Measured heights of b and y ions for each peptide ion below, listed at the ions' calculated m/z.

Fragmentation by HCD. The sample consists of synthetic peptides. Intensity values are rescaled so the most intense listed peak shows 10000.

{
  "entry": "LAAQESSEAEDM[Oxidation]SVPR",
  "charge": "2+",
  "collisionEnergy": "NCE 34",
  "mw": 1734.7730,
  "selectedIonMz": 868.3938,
  "Mz": [175.119, 272.172, 185.128, 920.414],
  "rel_int": [10000, 8198, 6050, 5283],
  "label": ["y1+", "y2+", "b2+", "y8+"]
}

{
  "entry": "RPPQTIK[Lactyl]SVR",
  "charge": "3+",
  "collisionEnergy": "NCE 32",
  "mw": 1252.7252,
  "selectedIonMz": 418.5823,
  "Mz": [561.336, 175.119, 361.219, 580.320, 254.161, 274.187, 479.272, 281.171, 775.467, 674.420, 240.140, 290.664, 693.404, 540.314, 351.214, 490.780, 500.793, 337.713, 893.520],
  "rel_int": [10000, 9097, 8936, 3186, 2450, 2377, 2240, 1715, 1198, 1120, 1104, 609, 477, 354, 184, 166, 137, 104, 25],
  "label": ["y4+", "y1+", "y3+", "b5+", "b2+", "y2+", "b4+", "y4++", "y6+", "y5+", "b4++", "b5++", "b6+", "b9++", "b3+", "b8++", "y8++", "y5++", "b7+"]
}

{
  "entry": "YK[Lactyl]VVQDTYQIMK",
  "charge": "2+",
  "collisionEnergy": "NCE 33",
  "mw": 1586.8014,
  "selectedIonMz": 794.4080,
  "Mz": [364.187, 1125.561, 1224.629, 463.255, 1026.492, 898.434, 783.407, 147.113, 519.296, 278.153, 391.237, 682.359, 721.355, 562.324],
  "rel_int": [10000, 5078, 4421, 4104, 2142, 1644, 1411, 1324, 1194, 1170, 981, 674, 334, 301],
  "label": ["b2+", "y9+", "y10+", "b3+", "y8+", "y7+", "y6+", "y1+", "y4+", "y2+", "y3+", "y5+", "b11++", "b4+"]
}

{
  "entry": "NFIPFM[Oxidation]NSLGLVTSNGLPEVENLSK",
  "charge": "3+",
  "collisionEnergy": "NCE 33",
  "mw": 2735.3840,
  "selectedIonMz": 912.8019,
  "Mz": [915.478, 262.119, 375.203, 458.243, 1085.584, 1028.562, 461.272, 689.383, 1387.706, 147.113, 1450.740, 590.314, 1199.627, 1286.659, 1137.540, 818.425, 234.145, 1250.624, 1486.775, 1656.880, 600.317, 347.229, 1349.692, 1080.518],
  "rel_int": [10000, 4268, 3943, 1638, 1438, 1381, 1227, 1178, 1030, 1012, 990, 916, 756, 751, 750, 729, 726, 536, 365, 312, 238, 233, 229, 183],
  "label": ["y8+", "b2+", "b3+", "y8++", "y10+", "y9+", "y4+", "y6+", "y13+", "y1+", "b13+", "y5+", "y11+", "y12+", "b10+", "y7+", "y2+", "b11+", "y14+", "y16+", "y11++", "y3+", "b12+", "b9+"]
}

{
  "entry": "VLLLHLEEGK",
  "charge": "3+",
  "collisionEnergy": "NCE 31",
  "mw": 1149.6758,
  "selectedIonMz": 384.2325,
  "Mz": [356.685, 469.769, 526.311, 575.304, 204.134, 712.362, 413.227, 462.219, 213.160, 825.446, 333.177, 147.113, 938.531, 326.244, 439.328, 288.155],
  "rel_int": [10000, 8486, 6494, 5845, 4805, 4612, 3699, 2625, 2339, 1676, 1646, 1573, 654, 146, 122, 95],
  "label": ["y6++", "y8++", "y9++", "y5+", "y2+", "y6+", "y7++", "y4+", "b2+", "y7+", "y3+", "y1+", "y8+", "b3+", "b4+", "y5++"]
}

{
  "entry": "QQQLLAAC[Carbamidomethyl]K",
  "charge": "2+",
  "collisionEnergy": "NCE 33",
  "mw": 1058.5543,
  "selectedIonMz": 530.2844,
  "Mz": [147.113, 803.444, 449.218, 307.143, 562.302, 378.181, 675.386, 257.124, 931.503, 913.456, 402.226],
  "rel_int": [10000, 5928, 4390, 3750, 3535, 1919, 1840, 1151, 933, 417, 380],
  "label": ["y1+", "y7+", "y4+", "y2+", "y5+", "y3+", "y6+", "b2+", "y8+", "b8+", "y7++"]
}

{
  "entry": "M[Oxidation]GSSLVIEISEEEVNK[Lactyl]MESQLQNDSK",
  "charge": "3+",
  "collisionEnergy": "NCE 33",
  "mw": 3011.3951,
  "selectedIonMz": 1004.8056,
  "Mz": [591.273, 591.281, 1179.531, 704.357, 704.365, 919.448, 1048.491, 463.215, 234.145, 833.407, 1493.690, 205.064, 492.212, 832.416, 946.491, 147.113, 349.172, 292.096, 1379.647, 1291.609],
  "rel_int": [10000, 10000, 9355, 8882, 8882, 8022, 7500, 6616, 5308, 4824, 4675, 4429, 3267, 2871, 2864, 2517, 2384, 1913, 1522, 1277],
  "label": ["y5+", "b6+", "y10+", "y6+", "b7+", "y8+", "y9+", "y4+", "y2+", "b8+", "y12+", "b2+", "b5+", "y7+", "b9+", "y1+", "y3+", "b3+", "y11+", "b12+"]
}

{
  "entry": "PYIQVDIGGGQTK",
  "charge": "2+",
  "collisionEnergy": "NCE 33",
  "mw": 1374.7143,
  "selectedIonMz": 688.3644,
  "Mz": [261.123, 147.113, 775.394, 874.463, 1002.521, 660.367, 1115.605, 547.283, 374.207, 248.160, 502.266, 490.262],
  "rel_int": [10000, 5786, 3274, 3171, 2747, 2705, 2098, 1996, 1533, 1158, 947, 863],
  "label": ["b2+", "y1+", "y8+", "y9+", "y10+", "y7+", "y11+", "y6+", "b3+", "y2+", "b4+", "y5+"]
}

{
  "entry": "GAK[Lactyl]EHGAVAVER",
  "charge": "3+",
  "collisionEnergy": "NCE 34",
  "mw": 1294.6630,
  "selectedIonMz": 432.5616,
  "Mz": [474.267, 701.394, 175.119, 419.730, 403.230, 573.336, 584.309, 838.453, 304.162, 129.066, 644.373, 723.342, 595.283, 298.145, 329.182, 652.305, 484.251, 967.496, 326.656, 822.410, 362.175, 619.828, 893.448, 237.637, 458.225, 287.171, 202.119],
  "rel_int": [10000, 8804, 6353, 5562, 3745, 3557, 3535, 2529, 2430, 1970, 1949, 1880, 1542, 1172, 909, 903, 874, 771, 470, 470, 279, 194, 157, 140, 121, 92, 67],
  "label": ["y4+", "y7+", "y1+", "y8++", "y3+", "y5+", "y10++", "y8+", "y2+", "b2+", "y6+", "b7+", "b5+", "b5++", "b3+", "b6+", "y9++", "y9+", "b6++", "b8+", "b7++", "y11++", "b9+", "y4++", "b4+", "y5++", "y3++"]
}

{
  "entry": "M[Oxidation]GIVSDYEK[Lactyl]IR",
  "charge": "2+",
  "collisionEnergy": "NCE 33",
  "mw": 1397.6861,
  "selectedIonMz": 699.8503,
  "Mz": [1081.552, 982.484, 175.119, 318.148, 205.064, 780.425, 895.452, 288.203, 1194.636, 488.319, 617.362, 1251.658, 417.217],
  "rel_int": [10000, 8901, 8872, 8281, 3403, 2683, 1572, 1088, 850, 815, 731, 620, 499],
  "label": ["y8+", "y7+", "y1+", "b3+", "b2+", "y5+", "y6+", "y2+", "y9+", "y3+", "y4+", "y10+", "b4+"]
}

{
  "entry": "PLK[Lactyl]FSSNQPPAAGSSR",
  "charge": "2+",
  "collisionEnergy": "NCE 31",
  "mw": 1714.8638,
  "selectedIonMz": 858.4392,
  "Mz": [742.384, 411.260, 175.119, 1305.618, 645.331, 477.242, 1071.518, 1158.550, 406.204, 974.494, 1505.734, 558.329, 984.486, 262.151, 809.913, 536.263, 536.277, 211.144, 548.279, 870.443, 349.183, 771.383, 1239.637, 732.393, 846.436, 1168.600],
  "rel_int": [10000, 5767, 4316, 2020, 1613, 1586, 1566, 1514, 1355, 988, 955, 799, 707, 676, 618, 533, 533, 531, 510, 438, 280, 183, 127, 104, 76, 38],
  "label": ["y8+", "b3+", "y1+", "y13+", "y7+", "y5+", "y11+", "y12+", "y4+", "b8+", "y14+", "b4+", "y10+", "y2+", "y15++", "y11++", "b9++", "b2+", "y6+", "y9+", "y3+", "b15++", "b11+", "b6+", "b7+", "b10+"]
}

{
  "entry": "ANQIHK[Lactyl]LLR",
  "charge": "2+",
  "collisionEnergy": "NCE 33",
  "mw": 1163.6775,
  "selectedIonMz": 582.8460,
  "Mz": [738.462, 851.546, 601.403, 314.146, 175.119, 369.735, 401.287, 186.087, 979.605, 288.203, 547.327, 426.277, 764.405, 427.230, 564.289, 877.489, 490.306, 990.573],
  "rel_int": [10000, 3872, 3591, 3245, 2988, 2084, 1812, 1707, 1693, 1331, 1007, 721, 564, 511, 463, 409, 332, 202],
  "label": ["y5+", "y6+", "y4+", "b3+", "y1+", "y5++", "y3+", "b2+", "y7+", "y2+", "y8++", "y6++", "b6+", "b4+", "b5+", "b7+", "y7++", "b8+"]
}

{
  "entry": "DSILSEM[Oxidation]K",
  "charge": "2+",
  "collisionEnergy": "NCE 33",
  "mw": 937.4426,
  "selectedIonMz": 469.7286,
  "Mz": [623.307, 510.223, 147.113, 294.148, 203.066, 312.157, 736.391, 316.150, 423.191],
  "rel_int": [10000, 8667, 6401, 5234, 2959, 2041, 1814, 1470, 670],
  "label": ["y5+", "y4+", "y1+", "y2+", "b2+", "y5++", "y6+", "b3+", "y3+"]
}